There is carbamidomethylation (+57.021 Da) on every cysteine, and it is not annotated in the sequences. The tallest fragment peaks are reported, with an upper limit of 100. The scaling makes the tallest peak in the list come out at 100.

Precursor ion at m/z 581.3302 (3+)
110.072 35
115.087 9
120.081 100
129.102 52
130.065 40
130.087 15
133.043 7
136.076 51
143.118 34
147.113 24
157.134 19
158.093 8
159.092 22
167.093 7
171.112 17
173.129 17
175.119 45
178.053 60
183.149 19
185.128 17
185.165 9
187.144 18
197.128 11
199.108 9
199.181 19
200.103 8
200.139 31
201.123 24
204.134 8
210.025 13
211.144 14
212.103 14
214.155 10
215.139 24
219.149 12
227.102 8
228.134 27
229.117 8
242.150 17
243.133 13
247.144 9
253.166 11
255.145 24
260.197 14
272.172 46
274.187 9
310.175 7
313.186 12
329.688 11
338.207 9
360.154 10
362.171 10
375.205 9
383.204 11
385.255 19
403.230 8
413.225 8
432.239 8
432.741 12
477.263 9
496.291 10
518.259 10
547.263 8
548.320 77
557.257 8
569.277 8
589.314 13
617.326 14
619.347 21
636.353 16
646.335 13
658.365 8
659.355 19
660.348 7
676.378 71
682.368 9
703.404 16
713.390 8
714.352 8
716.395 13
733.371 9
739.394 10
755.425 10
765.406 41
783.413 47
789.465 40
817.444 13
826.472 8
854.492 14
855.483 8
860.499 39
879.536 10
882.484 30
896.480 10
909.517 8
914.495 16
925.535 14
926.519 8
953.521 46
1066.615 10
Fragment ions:
m/z 548.32: y4
m/z 676.38: y5
m/z 136.08: imm. Y
m/z 783.41: b6
m/z 953.52: b8
m/z 272.17: y2
m/z 175.12: y1
m/z 765.41: b6-H2O
m/z 789.47: y6
m/z 860.50: y7
m/z 882.48: b7
m/z 255.15: y2-NH3
m/z 159.09: imm. W
m/z 385.26: y3
m/z 659.36: y5-NH3
m/z 854.49: a7
m/z 313.19: internal ALQ
m/z 432.74: b7-H2O++
m/z 383.20: b6-H2O++
m/z 253.17: b2-NH3
m/z 496.29: b4
m/z 755.43: a6
m/z 477.26: b8++
m/z 682.37: b5
m/z 158.09: y1-NH3
Plausible peptides:
#1 LRPEWTVALQYIPR 0.99
Mods: none
Theoretical neutral mass: 1740.9675 Da
Backbone bonds with an ion: 10 of 13
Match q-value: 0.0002
Observed mass: 1740.969 Da
Residues the ladder does not order: L1-E4

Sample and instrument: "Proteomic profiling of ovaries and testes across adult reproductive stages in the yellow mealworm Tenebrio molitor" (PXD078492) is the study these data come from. The sample was obtained from Tenebrio molitor. Protease: trypsin. The peptide ions were fragmented by HCD; the mass spectrometer was Q Exactive HF.